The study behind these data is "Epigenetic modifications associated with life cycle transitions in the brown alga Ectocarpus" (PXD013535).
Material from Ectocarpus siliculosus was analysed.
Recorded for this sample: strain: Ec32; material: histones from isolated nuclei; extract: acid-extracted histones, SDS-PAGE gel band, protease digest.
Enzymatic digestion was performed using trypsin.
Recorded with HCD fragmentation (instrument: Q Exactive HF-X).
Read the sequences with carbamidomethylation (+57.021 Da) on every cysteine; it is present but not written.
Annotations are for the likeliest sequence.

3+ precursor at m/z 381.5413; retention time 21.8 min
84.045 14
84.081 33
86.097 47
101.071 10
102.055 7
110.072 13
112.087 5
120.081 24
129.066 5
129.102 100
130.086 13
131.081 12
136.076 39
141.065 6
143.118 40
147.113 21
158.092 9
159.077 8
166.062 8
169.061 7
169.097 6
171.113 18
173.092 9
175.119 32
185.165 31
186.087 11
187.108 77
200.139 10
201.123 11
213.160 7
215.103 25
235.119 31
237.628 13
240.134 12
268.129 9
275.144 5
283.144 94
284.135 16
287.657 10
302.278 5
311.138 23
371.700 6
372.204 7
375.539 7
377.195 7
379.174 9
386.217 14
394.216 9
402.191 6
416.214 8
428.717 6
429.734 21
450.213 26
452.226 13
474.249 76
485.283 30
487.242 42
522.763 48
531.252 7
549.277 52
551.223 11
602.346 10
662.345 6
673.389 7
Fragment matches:
84.045,immonium Q-NH3
84.081,immonium K-NH3
101.071,a1
112.087,immonium R-NH3
158.092,a2
169.061,b2-NH3
175.119,y1
186.087,b2
237.628,y4 2+
268.129,b3-NH3
375.539,prec-H2O 3+
377.195,y3
394.216,y7 2+
429.734,y8 2+
452.226,b5-H2O
474.249,y4
602.346,y5
Best match: QGVANAKPAMR
Estimated probability: 0.99
Chemical formula: C47H83N17O14S
Monoisotopic mass: 1141.6026 Da
Matched intensity: 22%
Backbone bonds with an ion: 7 of 10
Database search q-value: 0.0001
From protein: Chromatin target of PRMT1 protein C-terminal domain-containing protein (Esi_0159_0036, D7FLE1)
Residues: 40-50